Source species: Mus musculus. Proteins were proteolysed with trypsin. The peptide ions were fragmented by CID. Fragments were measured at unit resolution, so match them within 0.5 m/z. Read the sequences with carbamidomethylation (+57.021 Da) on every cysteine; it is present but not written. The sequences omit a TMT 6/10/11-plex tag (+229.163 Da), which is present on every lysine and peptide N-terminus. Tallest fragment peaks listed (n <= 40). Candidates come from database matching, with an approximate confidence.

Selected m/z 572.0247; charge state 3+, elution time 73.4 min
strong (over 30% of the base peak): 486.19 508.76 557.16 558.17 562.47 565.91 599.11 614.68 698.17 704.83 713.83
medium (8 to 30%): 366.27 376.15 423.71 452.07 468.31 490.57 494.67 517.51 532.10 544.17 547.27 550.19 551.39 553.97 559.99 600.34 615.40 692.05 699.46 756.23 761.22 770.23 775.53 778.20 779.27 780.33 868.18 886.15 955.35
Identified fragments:
- y(4), 486.19
- y(5), 599.11
- y(6), 698.17
- y(8), 868.18
- y(9), 955.35
- b(5)++, 423.71
- b(6)++, 452.07
- b(7)++, 508.76
- b(8)++, 558.17
- b(9)++, 614.68
- b(11)++, 713.83
- b(12)++, 770.23
- b(2)-NH3, 532.10
- b(11)-H2O++, 704.83
- prec-H2O+++, 565.91
ID: RYPLSGLVLPTLR, probability 99%
Modifications: only the fixed ones
Formula: C77[13C]4H137N20[15N]O19
Intensity explained: 57%
Bonds covered: 8 of 12
Residues whose order the peaks leave open: R1-L4, P10-T11